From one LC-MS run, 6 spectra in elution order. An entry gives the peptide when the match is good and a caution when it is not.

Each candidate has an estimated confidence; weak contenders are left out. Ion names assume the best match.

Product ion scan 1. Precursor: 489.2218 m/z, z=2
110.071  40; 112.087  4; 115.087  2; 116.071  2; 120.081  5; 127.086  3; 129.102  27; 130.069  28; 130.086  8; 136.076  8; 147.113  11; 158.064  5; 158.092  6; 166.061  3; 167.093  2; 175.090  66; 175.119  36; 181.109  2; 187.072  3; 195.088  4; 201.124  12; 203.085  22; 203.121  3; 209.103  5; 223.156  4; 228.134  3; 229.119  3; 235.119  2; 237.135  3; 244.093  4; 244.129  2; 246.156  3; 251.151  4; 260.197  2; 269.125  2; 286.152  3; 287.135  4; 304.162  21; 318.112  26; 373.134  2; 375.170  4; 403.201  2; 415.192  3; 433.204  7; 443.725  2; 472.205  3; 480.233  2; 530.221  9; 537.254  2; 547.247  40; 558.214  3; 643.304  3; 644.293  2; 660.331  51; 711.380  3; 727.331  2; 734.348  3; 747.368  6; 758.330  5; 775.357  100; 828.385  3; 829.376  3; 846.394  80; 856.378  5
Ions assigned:
y1 +R 175.12
y2 +E 304.16
y3 +E 433.20
y4 +N 547.25
y5 +I 660.33
y6 +D 775.36
y7 +A 846.39
b2 +MA 203.09
b3 +D 318.11
y1-17 158.09
y2-18 286.15
y2-17 287.14
y3-18 415.19
y4-17 530.22
y5-17 643.30
y6-17 758.33
y7-18 828.39
y7-17 829.38
a2 175.09
AD internal 187.07
DI-28 internal 201.12
IN internal 228.13
DI internal 229.12
NE internal 244.09
NEE internal 373.13
DINE internal 472.21
immonium R-17 112.09
Assignment: MADINEER
Conf.: 99%
Formula: C38H64N12O16S
Calculated monoisotopic mass: 976.4284 Da
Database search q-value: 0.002

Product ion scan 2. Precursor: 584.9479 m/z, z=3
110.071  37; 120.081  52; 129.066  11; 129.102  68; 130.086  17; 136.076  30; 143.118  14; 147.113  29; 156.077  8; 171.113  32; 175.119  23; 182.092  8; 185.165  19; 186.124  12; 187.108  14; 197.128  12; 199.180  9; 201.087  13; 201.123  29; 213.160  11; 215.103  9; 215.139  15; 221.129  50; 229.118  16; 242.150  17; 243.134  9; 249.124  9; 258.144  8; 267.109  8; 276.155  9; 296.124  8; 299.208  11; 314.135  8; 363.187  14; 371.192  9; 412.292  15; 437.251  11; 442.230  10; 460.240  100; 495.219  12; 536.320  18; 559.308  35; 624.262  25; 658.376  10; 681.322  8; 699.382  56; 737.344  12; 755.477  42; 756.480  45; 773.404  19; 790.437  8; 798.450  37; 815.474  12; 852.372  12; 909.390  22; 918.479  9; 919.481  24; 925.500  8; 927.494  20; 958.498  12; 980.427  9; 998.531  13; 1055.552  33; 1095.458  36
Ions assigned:
y1 +K 147.11
y2 +E 276.16
y3 +S 363.19
y4 +P 460.24
y5 +V 559.31
y6 +V 658.38
y7 +D 773.40
b2 +DL 229.12
b4 +EH 495.22
b5 +E 624.26
b6 +L 737.34
b7 +N(deam) 852.37
b8 +G 909.39
b9 +A 980.43
b10 +D 1095.46
y1-18 129.10
y1-17 130.09
y2-18 258.14
y4-18 442.23
a2 201.12
PSE-18 internal 296.12
PSE internal 314.14
immonium H 110.07
Assignment: DLEHELN(deam)GADVVPSEK
Conf.: 99%
Formula: C74H117N19O30
Calculated monoisotopic mass: 1751.8214 Da
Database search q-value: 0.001

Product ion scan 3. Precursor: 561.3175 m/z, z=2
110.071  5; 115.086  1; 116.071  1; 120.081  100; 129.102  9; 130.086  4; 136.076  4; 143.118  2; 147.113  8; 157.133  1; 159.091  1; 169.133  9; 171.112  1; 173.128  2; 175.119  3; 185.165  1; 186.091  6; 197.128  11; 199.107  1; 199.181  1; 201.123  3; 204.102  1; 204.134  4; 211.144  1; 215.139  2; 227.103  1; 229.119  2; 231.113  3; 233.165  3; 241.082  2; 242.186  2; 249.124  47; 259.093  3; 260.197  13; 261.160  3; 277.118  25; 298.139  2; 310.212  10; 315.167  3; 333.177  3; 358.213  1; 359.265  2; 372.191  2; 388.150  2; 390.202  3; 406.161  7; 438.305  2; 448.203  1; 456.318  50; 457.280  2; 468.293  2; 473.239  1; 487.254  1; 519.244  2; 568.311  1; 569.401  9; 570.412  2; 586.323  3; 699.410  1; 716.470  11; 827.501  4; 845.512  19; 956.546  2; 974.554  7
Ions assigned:
y1 +K 147.11
y2 +L 260.20
y3 +V 359.27
y4 +P 456.32
y5 +L 569.40
y6 +F 716.47
y7 +E 845.51
y8 +E 974.55
b2 +FE 277.12
b3 +E 406.16
y1-18 129.10
y1-17 130.09
y2-18 242.19
y4-18 438.31
y7-18 827.50
y8-18 956.55
b3-18 388.15
a2 249.12
PV-28 internal 169.13
PV internal 197.13
LP internal 211.14
FL-28 internal 233.17
EE-18 internal 241.08
EE internal 259.09
FL internal 261.16
LPV internal 310.21
FLP internal 358.21
EFL-18 internal 372.19
EFL internal 390.20
FLPV internal 457.28
EFLP internal 487.25
EEFL internal 519.24
immonium F 120.08
Assignment: FEEFLPVLK
Conf.: 99%
Formula: C56H84N10O14
Calculated monoisotopic mass: 1120.6168 Da
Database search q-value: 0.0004

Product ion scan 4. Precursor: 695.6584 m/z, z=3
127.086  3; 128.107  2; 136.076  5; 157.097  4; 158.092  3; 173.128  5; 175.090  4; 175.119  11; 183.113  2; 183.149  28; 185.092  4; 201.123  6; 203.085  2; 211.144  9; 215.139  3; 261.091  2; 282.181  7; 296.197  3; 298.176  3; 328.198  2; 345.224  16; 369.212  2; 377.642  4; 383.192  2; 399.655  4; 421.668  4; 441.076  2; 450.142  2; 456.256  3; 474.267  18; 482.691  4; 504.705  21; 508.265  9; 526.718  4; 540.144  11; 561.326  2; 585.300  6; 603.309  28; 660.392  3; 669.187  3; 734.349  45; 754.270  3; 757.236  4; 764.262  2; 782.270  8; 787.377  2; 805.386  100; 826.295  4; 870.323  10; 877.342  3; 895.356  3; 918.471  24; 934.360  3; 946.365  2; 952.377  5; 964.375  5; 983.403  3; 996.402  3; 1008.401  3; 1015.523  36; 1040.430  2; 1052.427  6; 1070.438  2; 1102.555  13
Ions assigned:
y1 +R 175.12
y3 +GL 345.22
y4 +E 474.27
y5 +E 603.31
y6 +M 734.35
y7 +A 805.39
y8 +I 918.47
y9 +P 1015.52
y9^2+ 508.27
y10 +S 1102.56
b2 +VT 201.12
b6 757.24
b7 +I 870.32
b8 +I 983.40
b9 +S 1070.44
y1-17 158.09
y3-17 328.20
y4-18 456.26
y5-18 585.30
y7-18 787.38
b2-18 183.11
b3-18 296.20
b9-18 1052.43
a2 173.13
SP-28 internal 157.10
AM-28 internal 175.09
PI-28 internal 183.15
SP internal 185.09
AM internal 203.09
PI internal 211.14
TI internal 215.14
ME internal 261.09
PIA internal 282.18
ISP internal 298.18
SPIA internal 369.21
Assignment: VTITC(cam)EIISPIAMEEGLR with an iron(III) ion in place of three protons (+52.911 Da); the site is not settled
Conf.: 90%

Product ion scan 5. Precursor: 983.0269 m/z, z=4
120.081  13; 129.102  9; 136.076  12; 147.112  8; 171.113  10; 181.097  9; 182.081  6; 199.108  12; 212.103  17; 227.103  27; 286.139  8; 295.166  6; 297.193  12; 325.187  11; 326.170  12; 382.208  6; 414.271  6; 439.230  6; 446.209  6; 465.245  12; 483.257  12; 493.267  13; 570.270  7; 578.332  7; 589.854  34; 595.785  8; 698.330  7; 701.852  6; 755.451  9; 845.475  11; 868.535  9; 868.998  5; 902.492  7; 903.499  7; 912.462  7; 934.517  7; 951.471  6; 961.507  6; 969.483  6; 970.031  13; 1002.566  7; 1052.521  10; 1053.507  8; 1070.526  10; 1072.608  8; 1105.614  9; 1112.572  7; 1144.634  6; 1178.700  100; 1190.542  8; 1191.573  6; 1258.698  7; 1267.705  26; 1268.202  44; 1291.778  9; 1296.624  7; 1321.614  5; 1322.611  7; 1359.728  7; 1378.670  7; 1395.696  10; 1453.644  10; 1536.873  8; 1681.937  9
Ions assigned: none
Assignment: no confident match

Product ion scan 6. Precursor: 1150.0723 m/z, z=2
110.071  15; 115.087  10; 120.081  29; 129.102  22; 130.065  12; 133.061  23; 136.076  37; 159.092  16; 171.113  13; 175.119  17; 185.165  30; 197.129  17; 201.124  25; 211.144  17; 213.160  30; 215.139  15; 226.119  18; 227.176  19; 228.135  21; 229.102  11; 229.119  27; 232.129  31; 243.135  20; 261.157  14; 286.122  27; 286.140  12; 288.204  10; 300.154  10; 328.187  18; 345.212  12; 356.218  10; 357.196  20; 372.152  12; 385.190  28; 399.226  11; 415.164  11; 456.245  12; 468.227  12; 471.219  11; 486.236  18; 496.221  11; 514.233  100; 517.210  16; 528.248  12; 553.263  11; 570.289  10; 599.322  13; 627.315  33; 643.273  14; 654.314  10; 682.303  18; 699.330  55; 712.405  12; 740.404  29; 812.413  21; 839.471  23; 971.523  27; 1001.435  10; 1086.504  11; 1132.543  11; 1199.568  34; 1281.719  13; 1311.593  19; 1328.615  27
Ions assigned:
y1 +N 133.06
y2 +V 232.13
y3 +L 345.21
y9 971.52
b2 +DI 229.12
b3 +V 328.19
b4 +Q 456.25
b5 +N 570.29
b6 +E 699.33
b7 +I 812.41
b10 +C(cam)NL 1199.57
b11 +E 1328.62
b5-17 553.26
b6-17 682.30
b11-17 1311.59
a2 201.12
PMG internal 286.12
GVE internal 286.14
EIL internal 356.22
QNE internal 372.15
PMGV internal 385.19
GVEI internal 399.23
EPMG internal 415.16
VQNE internal 471.22
PMGVE internal 514.23
NEIC(cam) internal 517.21
PMGVEI internal 627.32
Assignment: DIVQNEIC(cam)NLEPMGVEILVN
Conf.: 99%
Formula: C98H163N25O34S2
Calculated monoisotopic mass: 2298.1236 Da
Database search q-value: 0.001

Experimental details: Enzyme: trypsin. Instrument = Orbitrap Exploris 480; fragmentation = HCD.